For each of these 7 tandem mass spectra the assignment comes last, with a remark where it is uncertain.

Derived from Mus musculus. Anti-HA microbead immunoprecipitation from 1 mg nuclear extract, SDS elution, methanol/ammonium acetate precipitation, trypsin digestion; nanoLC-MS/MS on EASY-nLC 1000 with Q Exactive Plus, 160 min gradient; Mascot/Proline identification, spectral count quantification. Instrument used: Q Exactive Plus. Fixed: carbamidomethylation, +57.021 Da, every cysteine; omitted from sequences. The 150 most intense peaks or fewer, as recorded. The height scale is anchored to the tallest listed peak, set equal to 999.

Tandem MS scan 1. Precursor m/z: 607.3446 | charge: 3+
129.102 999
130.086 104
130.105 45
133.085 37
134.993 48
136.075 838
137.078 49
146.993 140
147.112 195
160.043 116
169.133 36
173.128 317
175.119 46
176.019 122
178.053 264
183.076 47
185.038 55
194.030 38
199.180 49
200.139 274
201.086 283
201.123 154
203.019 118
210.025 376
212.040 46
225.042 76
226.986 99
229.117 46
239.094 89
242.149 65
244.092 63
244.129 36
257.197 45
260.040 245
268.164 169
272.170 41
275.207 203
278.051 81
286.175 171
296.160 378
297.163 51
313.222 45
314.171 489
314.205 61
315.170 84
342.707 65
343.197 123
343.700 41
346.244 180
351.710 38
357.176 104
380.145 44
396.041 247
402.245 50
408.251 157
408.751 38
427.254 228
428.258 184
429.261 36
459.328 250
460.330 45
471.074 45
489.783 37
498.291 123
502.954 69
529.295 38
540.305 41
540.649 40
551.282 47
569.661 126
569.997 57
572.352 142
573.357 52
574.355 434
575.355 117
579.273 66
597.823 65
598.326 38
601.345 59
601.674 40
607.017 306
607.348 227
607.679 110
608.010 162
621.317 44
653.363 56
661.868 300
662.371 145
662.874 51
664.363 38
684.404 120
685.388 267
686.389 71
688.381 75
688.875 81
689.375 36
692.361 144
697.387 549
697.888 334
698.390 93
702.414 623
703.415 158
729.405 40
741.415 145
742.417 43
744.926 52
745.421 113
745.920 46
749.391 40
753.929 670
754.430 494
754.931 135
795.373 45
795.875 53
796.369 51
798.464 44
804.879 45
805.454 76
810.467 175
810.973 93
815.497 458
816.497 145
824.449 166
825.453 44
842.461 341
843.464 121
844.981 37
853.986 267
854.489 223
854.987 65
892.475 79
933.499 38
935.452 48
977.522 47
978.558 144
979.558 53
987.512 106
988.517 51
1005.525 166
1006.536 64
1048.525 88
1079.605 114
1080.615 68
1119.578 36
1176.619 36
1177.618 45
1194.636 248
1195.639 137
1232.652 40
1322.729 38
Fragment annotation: y1 = 147.11 | y2 = 275.21 | y3 = 346.24 | y4 = 459.33 | y5 = 574.36 | y6 = 702.41 | y6(2+) = 351.71 | y7 = 815.50 | y7(2+) = 408.25 | y8 = 978.56 | y8(2+) = 489.78 | y9 = 1079.61 | y9(2+) = 540.31 | y10 = 1194.64 | y10(2+) = 597.82 | y11 = 1322.73 | y11(2+) = 661.87 | y12(2+) = 697.39 | y13(2+) = 753.93 | y13(3+) = 502.95 | y14(2+) = 810.47 | y14(3+) = 540.65 | y15(2+) = 853.99 | y15(3+) = 569.66 | b2 = 201.09 | b3 = 314.17 | b4 = 427.25 | b5 = 498.29 | b7 = 741.42 | b8 = 842.46 | b9 = 1005.53 | y1-18 = 129.10 | y1-17 = 130.09 | y2-18 = 257.20 | y6-18 = 684.40 | y6-17 = 685.39 | y6-18(2+) = 342.71 | y6-17(2+) = 343.20 | y7-17 = 798.46 | y10-18 = 1176.62 | y10-17 = 1177.62 | y12-18(2+) = 688.38 | y12-17(2+) = 688.88 | y13-18(2+) = 744.93 | y13-17(2+) = 745.42 | y15-18(2+) = 844.98 | b2-18 = 183.08 | b3-18 = 296.16 | b8-18 = 824.45 | b9-18 = 987.51 | a3 = 286.18 | a9 = 977.52 | p-18(3+) = 601.35 | p(3+) = 607.35 | int SL-28 = 173.13 | int AK = 200.14 | int SL = 201.12 | int DL = 229.12 | int LQ = 242.15 | int QD = 244.09 | int KD = 244.13 | int LAK = 313.22 | int SLL = 314.21 | int AKD = 315.17 | int LQD = 357.18 | int DTY = 380.15 | Imm-Y = 136.08 | y1-18 13C = 130.11 | Imm-Y 13C = 137.08 | b3-18 13C = 297.16 | y6-17(2+) 13C = 343.70 | y7(2+) 13C = 408.75 | y4 13C = 460.33 | y15(3+) 13C = 570.00 | y5 13C = 575.36 | y10(2+) 13C = 598.33 | p-18(3+) 13C = 601.67 | p(3+) 13C = 607.68 | p(3+) 13C2 = 608.01 | y11(2+) 13C = 662.37 | y11(2+) 13C2 = 662.87 | y6-17 13C = 686.39 | y12-17(2+) 13C = 689.38 | y12(2+) 13C = 697.89 | y12(2+) 13C2 = 698.39 | y6 13C = 703.42 | b7 13C = 742.42 | y13-17(2+) 13C = 745.92 | y13(2+) 13C = 754.43 | y13(2+) 13C2 = 754.93 | y14(2+) 13C = 810.97 | y7 13C = 816.50 | b8-18 13C = 825.45 | b8 13C = 843.46 | y15(2+) 13C = 854.49 | y15(2+) 13C2 = 854.99 | y8 13C = 979.56 | b9-18 13C = 988.52 | b9 13C = 1006.54 | y9 13C = 1080.62 | y10 13C = 1195.64
Candidates, best first:
- [Acetyl]-ASLLAKDTYLQDLAKK | 0.99
Error: +1.6 ppm | Species: Mus musculus | Precursor neutral mass: 1819.012 Da | Order not shown by the fragments: none

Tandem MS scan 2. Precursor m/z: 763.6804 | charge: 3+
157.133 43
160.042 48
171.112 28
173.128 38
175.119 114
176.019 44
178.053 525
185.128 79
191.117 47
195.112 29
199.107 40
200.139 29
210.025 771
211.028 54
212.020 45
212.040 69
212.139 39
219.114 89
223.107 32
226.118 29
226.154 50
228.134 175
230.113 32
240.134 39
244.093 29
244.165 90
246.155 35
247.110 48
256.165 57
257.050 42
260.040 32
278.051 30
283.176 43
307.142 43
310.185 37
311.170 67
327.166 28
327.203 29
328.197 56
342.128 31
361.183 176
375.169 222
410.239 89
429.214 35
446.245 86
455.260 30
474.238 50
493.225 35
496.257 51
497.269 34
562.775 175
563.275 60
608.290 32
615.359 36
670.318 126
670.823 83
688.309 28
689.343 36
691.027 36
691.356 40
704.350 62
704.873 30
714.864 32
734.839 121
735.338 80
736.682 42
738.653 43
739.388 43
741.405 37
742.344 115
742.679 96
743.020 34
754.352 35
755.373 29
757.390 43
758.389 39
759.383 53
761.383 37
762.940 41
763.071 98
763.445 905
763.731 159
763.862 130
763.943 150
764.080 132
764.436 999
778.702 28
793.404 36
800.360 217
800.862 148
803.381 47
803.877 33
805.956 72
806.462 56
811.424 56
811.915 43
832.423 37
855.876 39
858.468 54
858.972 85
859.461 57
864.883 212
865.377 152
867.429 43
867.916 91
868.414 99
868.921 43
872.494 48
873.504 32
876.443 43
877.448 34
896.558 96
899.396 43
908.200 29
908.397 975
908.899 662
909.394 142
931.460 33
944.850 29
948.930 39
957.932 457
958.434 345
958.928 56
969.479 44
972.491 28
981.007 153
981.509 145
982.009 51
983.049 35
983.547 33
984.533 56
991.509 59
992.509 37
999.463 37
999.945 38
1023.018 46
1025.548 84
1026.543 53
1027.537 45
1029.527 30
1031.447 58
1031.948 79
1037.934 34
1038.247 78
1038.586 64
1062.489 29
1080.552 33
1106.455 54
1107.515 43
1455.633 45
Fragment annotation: none made
Candidates, best first: not identified
Precursor neutral mass: 2288.019 Da

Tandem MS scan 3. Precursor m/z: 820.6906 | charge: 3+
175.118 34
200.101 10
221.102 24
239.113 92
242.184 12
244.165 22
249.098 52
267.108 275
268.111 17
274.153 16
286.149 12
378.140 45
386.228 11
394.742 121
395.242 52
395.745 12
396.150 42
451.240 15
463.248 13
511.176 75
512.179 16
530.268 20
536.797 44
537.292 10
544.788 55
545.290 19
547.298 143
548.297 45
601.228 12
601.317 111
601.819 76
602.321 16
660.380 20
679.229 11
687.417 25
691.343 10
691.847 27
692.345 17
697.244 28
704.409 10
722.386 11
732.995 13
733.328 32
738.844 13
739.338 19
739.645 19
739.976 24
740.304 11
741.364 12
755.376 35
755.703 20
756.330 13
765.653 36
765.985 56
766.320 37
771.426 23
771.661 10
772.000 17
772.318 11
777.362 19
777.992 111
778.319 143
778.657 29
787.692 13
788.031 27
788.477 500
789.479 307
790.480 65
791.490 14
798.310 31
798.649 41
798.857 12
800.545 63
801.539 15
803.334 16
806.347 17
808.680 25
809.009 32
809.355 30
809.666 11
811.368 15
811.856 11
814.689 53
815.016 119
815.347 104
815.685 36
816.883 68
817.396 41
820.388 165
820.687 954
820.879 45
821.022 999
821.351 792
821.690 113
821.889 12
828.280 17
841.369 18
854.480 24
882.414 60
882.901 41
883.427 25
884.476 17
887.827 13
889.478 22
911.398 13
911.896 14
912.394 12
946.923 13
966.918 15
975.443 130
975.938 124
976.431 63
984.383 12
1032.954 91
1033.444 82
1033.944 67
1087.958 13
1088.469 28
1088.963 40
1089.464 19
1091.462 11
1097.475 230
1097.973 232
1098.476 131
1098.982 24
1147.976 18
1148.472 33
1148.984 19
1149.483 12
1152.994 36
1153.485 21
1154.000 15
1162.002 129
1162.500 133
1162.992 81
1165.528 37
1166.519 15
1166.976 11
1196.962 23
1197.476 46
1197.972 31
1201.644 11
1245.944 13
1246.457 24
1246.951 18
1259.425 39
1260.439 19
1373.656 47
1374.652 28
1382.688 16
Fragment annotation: y2 = 244.17 | y6 = 687.42 | y10(2+) = 536.80 | y11 = 1201.64 | y11(2+) = 601.32 | y13(2+) = 738.84 | y15(2+) = 816.88 | y16(2+) = 882.41 | y17(2+) = 946.92 | y18(2+) = 975.44 | y19(2+) = 1032.95 | y20(2+) = 1097.48 | y21(2+) = 1162.00 | b2 = 267.11 | b3 = 396.15 | b4 = 511.18 | b6 = 697.24 | b7 = 828.28 | b9 = 984.38 | b11 = 1259.43 | y18-17(2+) = 966.92 | y20-18(2+) = 1088.47 | y21-18(2+) = 1152.99 | b2-18 = 249.10 | b3-18 = 378.14 | b6-18 = 679.23 | b21-18(2+) = 1148.47 | a2 = 239.11 | p-18(3+) = 814.69 | p-17(3+) = 815.02 | p(3+) = 820.69 | b2 13C = 268.11 | b4 13C = 512.18 | y10(2+) 13C = 537.29 | y11(2+) 13C = 601.82 | y11(2+) 13C2 = 602.32 | y13(2+) 13C = 739.34 | p-17(3+) 13C = 815.35 | p-17(3+) 13C2 = 815.69 | y15(2+) 13C = 817.40 | p(3+) 13C = 821.02 | p(3+) 13C2 = 821.35 | p(3+) 13C3 = 821.69 | y16(2+) 13C = 882.90 | y18(2+) 13C = 975.94 | y18(2+) 13C2 = 976.43 | y19(2+) 13C = 1033.44 | y19(2+) 13C2 = 1033.94 | y20-18(2+) 13C = 1088.96 | y20-18(2+) 13C2 = 1089.46 | y20(2+) 13C = 1097.97 | y20(2+) 13C2 = 1098.48 | y20(2+) 13C3 = 1098.98 | b21-18(2+) 13C = 1148.98 | b21-18(2+) 13C2 = 1149.48 | y21-18(2+) 13C = 1153.49 | y21-18(2+) 13C2 = 1154.00 | y21(2+) 13C = 1162.50 | y21(2+) 13C2 = 1162.99 | b11 13C = 1260.44
Candidates, best first:
- HEEDGEMGVCDEGGRDVTSRPK | 0.99
Error: +2.4 ppm | Species: Mus musculus | Precursor neutral mass: 2459.050 Da | Order not shown by the fragments: G8-V9, C10-D11, G13-D16, V17-R20, P21-K22

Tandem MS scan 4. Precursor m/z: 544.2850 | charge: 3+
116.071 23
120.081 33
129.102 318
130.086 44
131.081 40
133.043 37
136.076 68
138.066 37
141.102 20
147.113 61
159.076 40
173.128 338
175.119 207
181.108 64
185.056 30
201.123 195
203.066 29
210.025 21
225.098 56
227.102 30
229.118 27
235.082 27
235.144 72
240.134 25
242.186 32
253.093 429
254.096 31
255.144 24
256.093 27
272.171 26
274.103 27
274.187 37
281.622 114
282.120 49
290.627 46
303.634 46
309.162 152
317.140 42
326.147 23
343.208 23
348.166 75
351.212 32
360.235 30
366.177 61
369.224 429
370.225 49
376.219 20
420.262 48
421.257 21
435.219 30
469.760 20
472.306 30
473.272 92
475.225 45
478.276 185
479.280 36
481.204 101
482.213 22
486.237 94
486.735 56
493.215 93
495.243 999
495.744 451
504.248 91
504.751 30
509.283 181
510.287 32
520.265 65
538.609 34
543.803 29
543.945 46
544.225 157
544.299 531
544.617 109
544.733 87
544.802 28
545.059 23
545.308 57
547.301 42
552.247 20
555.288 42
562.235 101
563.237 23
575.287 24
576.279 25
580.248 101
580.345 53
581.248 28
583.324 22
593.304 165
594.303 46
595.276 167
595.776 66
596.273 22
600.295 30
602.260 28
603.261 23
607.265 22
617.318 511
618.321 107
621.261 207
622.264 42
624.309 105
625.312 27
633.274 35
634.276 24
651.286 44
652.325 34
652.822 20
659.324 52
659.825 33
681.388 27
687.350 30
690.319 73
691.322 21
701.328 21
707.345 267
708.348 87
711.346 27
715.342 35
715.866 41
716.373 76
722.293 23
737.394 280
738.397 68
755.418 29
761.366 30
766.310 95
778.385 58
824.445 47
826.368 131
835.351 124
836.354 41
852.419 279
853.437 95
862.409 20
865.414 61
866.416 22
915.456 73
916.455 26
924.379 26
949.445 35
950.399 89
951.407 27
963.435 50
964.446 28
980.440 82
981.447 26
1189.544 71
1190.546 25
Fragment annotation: y1 = 175.12 | y3 = 360.24 | y4 = 520.27 | y5 = 617.32 | y5(2+) = 309.16 | y10 = 1189.54 | y10(2+) = 595.28 | y11(2+) = 659.32 | y12(2+) = 715.87 | b2 = 201.12 | b8 = 915.46 | y3-17 = 343.21 | y5-17 = 600.30 | y12-17(2+) = 707.35 | a2 = 173.13 | p-17(3+) = 538.61 | Imm-C(cam) = 133.04 | y10(2+) 13C = 595.78 | y10(2+) 13C2 = 596.27 | y5 13C = 618.32 | y11(2+) 13C = 659.83 | b8 13C = 916.46 | y10 13C = 1190.55
Candidates, best first:
- TVIKPESCVPCGKR | 0.99
Error: +0.1 ppm | Species: Mus musculus | Precursor neutral mass: 1629.833 Da | Order not shown by the fragments: T1-V2, P5-C8, G12-K13

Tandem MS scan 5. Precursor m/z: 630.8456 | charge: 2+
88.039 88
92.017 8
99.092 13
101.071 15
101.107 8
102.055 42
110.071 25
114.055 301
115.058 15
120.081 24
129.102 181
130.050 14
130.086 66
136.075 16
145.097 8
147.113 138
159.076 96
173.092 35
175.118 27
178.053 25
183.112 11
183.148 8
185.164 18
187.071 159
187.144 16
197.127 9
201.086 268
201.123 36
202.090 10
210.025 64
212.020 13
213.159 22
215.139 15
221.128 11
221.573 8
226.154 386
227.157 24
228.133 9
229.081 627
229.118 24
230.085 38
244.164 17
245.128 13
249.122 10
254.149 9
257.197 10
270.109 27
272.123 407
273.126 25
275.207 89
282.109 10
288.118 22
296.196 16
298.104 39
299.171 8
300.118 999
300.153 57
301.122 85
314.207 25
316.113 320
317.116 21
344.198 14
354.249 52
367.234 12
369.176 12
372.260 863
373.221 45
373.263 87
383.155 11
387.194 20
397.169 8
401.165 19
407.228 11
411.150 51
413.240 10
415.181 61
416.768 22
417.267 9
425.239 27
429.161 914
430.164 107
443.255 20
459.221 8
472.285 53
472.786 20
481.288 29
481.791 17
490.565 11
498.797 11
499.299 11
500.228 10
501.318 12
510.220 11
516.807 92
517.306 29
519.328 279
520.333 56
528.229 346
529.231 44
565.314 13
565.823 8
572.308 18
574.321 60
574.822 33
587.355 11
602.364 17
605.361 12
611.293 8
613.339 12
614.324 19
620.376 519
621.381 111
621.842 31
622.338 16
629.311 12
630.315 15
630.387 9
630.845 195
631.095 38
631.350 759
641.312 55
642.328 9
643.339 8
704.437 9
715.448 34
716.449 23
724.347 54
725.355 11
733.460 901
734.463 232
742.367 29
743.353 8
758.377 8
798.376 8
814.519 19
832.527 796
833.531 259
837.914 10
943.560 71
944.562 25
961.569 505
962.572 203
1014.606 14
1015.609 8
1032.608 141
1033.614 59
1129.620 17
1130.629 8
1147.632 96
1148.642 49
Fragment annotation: y1 = 147.11 | y2 = 275.21 | y3 = 372.26 | y4 = 519.33 | y5 = 620.38 | y6 = 733.46 | y6(2+) = 367.23 | y7 = 832.53 | y7(2+) = 416.77 | y8 = 961.57 | y8(2+) = 481.29 | y9 = 1032.61 | y9(2+) = 516.81 | y10 = 1147.63 | y10(2+) = 574.32 | b1 = 114.06 | b2 = 229.08 | b3 = 300.12 | b4 = 429.16 | b5 = 528.23 | b6 = 641.31 | b7 = 742.37 | y1-18 = 129.10 | y1-17 = 130.09 | y2-18 = 257.20 | y3-18 = 354.25 | y4-18 = 501.32 | y5-18 = 602.36 | y6-18 = 715.45 | y7-18 = 814.52 | y8-18 = 943.56 | y8-18(2+) = 472.29 | y10-18 = 1129.62 | y10-18(2+) = 565.31 | b3-18 = 282.11 | b4-18 = 411.15 | b5-18 = 510.22 | b7-18 = 724.35 | a2 = 201.09 | a3 = 272.12 | a4 = 401.17 | a5 = 500.23 | p-18(2+) = 621.84 | p(2+) = 630.85 | int DA-28 = 159.08 | int VI-28 = 185.16 | int DA = 187.07 | int IT-28 = 187.14 | int IT-18 = 197.13 | int EV-28 = 201.12 | int VI = 213.16 | int IT = 215.14 | int TF-28 = 221.13 | int PK = 226.15 | int EV = 229.12 | int FP = 245.13 | int TF = 249.12 | int VIT-18 = 296.20 | int DAE-18 = 298.10 | int AEV = 300.15 | int VIT = 314.21 | int DAE = 316.11 | int FPK = 373.22 | int AEVI = 413.24 | int DAEV = 415.18 | int EVIT = 443.26 | Imm-D = 88.04 | Imm-K = 101.11 | Imm-E = 102.06 | Imm-F = 120.08 | b1 13C = 115.06 | a2 13C = 202.09 | int PK 13C = 227.16 | b2 13C = 230.09 | a3 13C = 273.13 | b3 13C = 301.12 | int DAE 13C = 317.12 | y3 13C = 373.26 | y7(2+) 13C = 417.27 | b4 13C = 430.16 | y8-18(2+) 13C = 472.79 | y8(2+) 13C = 481.79 | y9(2+) 13C = 517.31 | y4 13C = 520.33 | b5 13C = 529.23 | y10-18(2+) 13C = 565.82 | y10(2+) 13C = 574.82 | y5 13C = 621.38 | p-18(2+) 13C = 622.34 | y6-18 13C = 716.45 | b7-18 13C = 725.36 | y6 13C = 734.46 | y7 13C = 833.53 | y8-18 13C = 944.56 | y8 13C = 962.57 | y9 13C = 1033.61 | y10-18 13C = 1130.63 | y10 13C = 1148.64
Candidates, best first:
- [Acetyl]-ADAEVITFPKK | 0.99
Error: +0.4 ppm | Species: Mus musculus | Precursor neutral mass: 1259.677 Da | Order not shown by the fragments: none

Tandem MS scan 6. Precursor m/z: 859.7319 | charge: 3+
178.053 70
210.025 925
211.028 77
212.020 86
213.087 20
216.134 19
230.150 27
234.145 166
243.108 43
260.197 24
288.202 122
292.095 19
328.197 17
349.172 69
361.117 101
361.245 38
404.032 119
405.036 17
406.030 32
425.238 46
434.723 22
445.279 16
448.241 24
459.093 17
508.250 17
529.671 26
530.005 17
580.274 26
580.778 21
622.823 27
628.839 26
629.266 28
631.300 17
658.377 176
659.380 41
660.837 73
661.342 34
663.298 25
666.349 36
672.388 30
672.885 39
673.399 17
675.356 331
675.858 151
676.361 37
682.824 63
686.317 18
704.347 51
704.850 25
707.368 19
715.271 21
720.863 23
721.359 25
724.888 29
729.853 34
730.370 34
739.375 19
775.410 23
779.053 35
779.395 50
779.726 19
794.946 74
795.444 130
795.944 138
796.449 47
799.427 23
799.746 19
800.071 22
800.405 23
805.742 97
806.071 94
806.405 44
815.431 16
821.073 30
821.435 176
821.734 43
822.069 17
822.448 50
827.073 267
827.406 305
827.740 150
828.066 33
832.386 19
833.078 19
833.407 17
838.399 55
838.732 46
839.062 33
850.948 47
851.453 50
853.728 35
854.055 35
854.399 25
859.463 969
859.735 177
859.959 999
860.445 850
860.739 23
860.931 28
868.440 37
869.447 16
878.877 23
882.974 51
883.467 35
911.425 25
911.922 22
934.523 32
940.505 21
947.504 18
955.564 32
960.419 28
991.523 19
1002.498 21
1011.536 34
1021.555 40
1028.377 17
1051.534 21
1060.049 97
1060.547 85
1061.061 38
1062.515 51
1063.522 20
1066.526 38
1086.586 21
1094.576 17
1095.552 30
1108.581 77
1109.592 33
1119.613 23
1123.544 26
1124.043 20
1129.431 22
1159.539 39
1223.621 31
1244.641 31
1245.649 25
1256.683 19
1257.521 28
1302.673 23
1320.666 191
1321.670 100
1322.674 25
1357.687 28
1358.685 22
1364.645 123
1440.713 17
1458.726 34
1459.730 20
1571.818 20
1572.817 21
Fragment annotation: y2 = 234.15 | y3 = 349.17 | y4 = 448.24 | y6 = 658.38 | y7 = 821.44 | y8 = 934.52 | y9 = 1021.56 | y10 = 1108.58 | y11 = 1223.62 | y12 = 1320.67 | y12(2+) = 660.84 | y13(2+) = 724.89 | y14(2+) = 775.41 | y16(2+) = 882.97 | y18(2+) = 1011.54 | y19(2+) = 1060.05 | b3 = 292.10 | b4 = 459.09 | b9 = 1028.38 | b10 = 1129.43 | b11 = 1257.52 | b11(2+) = 629.27 | b16(2+) = 878.88 | b17(2+) = 960.42 | y2-18 = 216.13 | y12-18 = 1302.67 | y19-17(2+) = 1051.53 | b4-98 = 361.12 | b7-98 = 715.27 | b11-98 = 1159.54 | b11-98(2+) = 580.27 | b13-98(2+) = 686.32 | b17-98(2+) = 911.43 | b21-98(2+) = 1123.54 | p-98(3+) = 827.07 | p-64(3+) = 838.40 | p-18(3+) = 853.73 | p(3+) = 859.74 | int PLVD = 425.24 | int SKTK = 445.28 | int PDSSIY = 663.30 | b11-98(2+) 13C = 580.78 | y6 13C = 659.38 | y12(2+) 13C = 661.34 | y7 13C = 822.45 | p-98(3+) 13C = 827.41 | p-98(3+) 13C2 = 827.74 | p-98(3+) 13C3 = 828.07 | p-64(3+) 13C = 838.73 | p-64(3+) 13C2 = 839.06 | p-18(3+) 13C = 854.06 | p-18(3+) 13C2 = 854.40 | y16(2+) 13C = 883.47 | b17-98(2+) 13C = 911.92 | y19(2+) 13C = 1060.55 | y19(2+) 13C2 = 1061.06 | y10 13C = 1109.59 | b21-98(2+) 13C = 1124.04 | y12 13C = 1321.67 | y12 13C2 = 1322.67
Candidates, best first:
- SGM[Oxidation]S[Phospho]PEQSKTKPDSSIYPLVDSK | 0.98
Error: +0.8 ppm | Species: Mus musculus | Precursor neutral mass: 2576.174 Da | Order not shown by the fragments: S1-M3, E6-Q7, S8-K9, P18-L19, S22-K23

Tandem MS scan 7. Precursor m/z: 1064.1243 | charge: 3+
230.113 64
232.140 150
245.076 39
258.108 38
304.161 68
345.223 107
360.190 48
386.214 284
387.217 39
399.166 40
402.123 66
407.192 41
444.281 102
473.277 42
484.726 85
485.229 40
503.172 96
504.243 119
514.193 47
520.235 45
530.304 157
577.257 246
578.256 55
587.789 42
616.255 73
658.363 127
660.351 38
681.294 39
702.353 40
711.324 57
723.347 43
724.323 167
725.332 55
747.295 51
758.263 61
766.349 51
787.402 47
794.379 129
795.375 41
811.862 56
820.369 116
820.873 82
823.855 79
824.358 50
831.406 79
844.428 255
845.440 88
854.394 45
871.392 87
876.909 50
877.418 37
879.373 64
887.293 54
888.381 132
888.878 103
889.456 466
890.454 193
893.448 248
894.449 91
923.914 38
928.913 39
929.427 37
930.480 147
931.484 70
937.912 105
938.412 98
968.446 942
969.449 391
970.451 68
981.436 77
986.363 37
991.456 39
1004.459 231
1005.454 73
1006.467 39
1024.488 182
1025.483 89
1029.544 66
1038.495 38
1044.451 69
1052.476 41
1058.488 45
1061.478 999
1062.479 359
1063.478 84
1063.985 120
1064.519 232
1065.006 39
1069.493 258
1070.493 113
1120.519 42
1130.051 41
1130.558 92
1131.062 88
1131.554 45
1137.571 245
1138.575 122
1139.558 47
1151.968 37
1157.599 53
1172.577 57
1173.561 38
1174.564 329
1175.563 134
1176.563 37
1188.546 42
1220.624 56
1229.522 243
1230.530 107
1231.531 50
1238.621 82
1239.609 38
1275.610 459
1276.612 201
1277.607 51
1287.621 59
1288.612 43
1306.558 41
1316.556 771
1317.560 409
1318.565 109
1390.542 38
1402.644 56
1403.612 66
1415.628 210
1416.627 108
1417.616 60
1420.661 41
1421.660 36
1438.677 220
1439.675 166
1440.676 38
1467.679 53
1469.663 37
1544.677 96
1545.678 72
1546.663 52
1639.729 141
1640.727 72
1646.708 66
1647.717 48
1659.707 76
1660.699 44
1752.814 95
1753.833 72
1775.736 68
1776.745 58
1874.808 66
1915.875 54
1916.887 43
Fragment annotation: y2 = 304.16 | y4 = 520.24 | y5 = 577.26 | y6 = 724.32 | y7 = 871.39 | y8 = 968.45 | y8(2+) = 484.73 | y9 = 1069.49 | y10 = 1229.52 | y11 = 1316.56 | y12 = 1415.63 | y13 = 1544.68 | y14 = 1659.71 | b2 = 230.11 | b3 = 386.21 | b8 = 889.46 | b10 = 1172.58 | b11 = 1287.62 | b12 = 1402.64 | b13(2+) = 766.35 | b14 = 1646.71 | b14(2+) = 823.86 | b15 = 1775.74 | b15(2+) = 888.38 | b16 = 1874.81 | b16(2+) = 937.91 | b17(2+) = 981.44 | y9-17 = 1052.48 | b6-17 = 660.35 | b15-18(2+) = 879.37 | b16-18(2+) = 928.91 | b20-17(2+) = 1151.97 | int DE = 245.08 | int DPW = 399.17 | int PPPD = 407.19 | int PPPPD = 504.24 | int DPWD = 514.19 | int PWDDED = 758.26 | b3 13C = 387.22 | y8(2+) 13C = 485.23 | y5 13C = 578.26 | y6 13C = 725.33 | b14(2+) 13C = 824.36 | b15(2+) 13C = 888.88 | b8 13C = 890.45 | b16-18(2+) 13C = 929.43 | b16(2+) 13C = 938.41 | y8 13C = 969.45 | y8 13C2 = 970.45 | y9 13C = 1070.49 | b10 13C = 1173.56 | y10 13C = 1230.53 | y10 13C2 = 1231.53 | b11 13C = 1288.61 | y11 13C = 1317.56 | y11 13C2 = 1318.57 | y12 13C = 1416.63 | y12 13C2 = 1417.62 | y13 13C = 1545.68 | y13 13C2 = 1546.66 | b14 13C = 1647.72 | y14 13C = 1660.70 | b15 13C = 1776.75
Candidates, best first:
- TQRPPPPDPWDDEDEVSCTPFFGSEER | 0.99
Error: -3.5 ppm | Species: Mus musculus | Precursor neutral mass: 3189.351 Da | Order not shown by the fragments: T1-Q2, P4-D8, P9-W10, S24-E25, E26-R27